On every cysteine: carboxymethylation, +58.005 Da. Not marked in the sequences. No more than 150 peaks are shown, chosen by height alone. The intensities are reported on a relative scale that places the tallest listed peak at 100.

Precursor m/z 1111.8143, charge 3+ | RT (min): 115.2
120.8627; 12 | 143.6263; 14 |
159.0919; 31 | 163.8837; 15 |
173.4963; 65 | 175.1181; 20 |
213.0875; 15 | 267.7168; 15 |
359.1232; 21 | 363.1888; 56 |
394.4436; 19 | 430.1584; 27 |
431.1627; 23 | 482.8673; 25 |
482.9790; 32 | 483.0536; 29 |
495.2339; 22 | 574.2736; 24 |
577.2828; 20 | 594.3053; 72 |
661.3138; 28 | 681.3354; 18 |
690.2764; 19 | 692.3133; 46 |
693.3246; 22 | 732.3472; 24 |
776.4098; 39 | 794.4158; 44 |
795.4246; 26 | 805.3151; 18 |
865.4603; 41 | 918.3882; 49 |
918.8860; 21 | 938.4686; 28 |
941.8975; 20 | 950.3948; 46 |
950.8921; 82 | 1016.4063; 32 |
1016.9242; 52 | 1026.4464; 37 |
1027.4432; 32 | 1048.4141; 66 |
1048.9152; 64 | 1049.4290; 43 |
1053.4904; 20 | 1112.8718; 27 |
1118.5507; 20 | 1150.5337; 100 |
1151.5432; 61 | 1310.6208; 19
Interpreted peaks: 363.1888 [y3+ +SEK], 577.2828 [y5+ +DV], 692.3133 [y6+ +N(deam)], 1053.4904 [y9+ +DFV], 1150.5337 [y10+ +P], 495.2339 [b6+], 594.3053 [b7+ +V], 681.3354 [b8+ +S], 794.4158 [b9+ +I], 865.4603 [b10+ +A], 776.4098 [b9-H2O+], 1026.4464 [b21-NH3++], 359.1232 [int QDD], 430.1584 [int AQDD], 159.0919 [imm(W)], 795.4246 [b9+ isotope], 1151.5432 [y10+ isotope]
Possible sequences:
  ASAGHAVSIAQDDAGADDWETDPDFVN(deam)DVSEK (confidence 90%)
Mods: deamidation on N27
Molecular formula: C140H205N37O58
Monoisotopic mass: 3332.4229 Da
Error: -0.6 ppm
Bond coverage: 10 of 31
Observed mass: 3332.421 Da

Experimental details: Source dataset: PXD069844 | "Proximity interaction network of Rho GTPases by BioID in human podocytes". The biological source of the sample is Homo sapiens. The sample: material: immortalized podocytes, streptavidin pulldown; treatment: BioID bait Rac1; genotype: wild type. Digest: trypsin. The measurements were made on Orbitrap Fusion.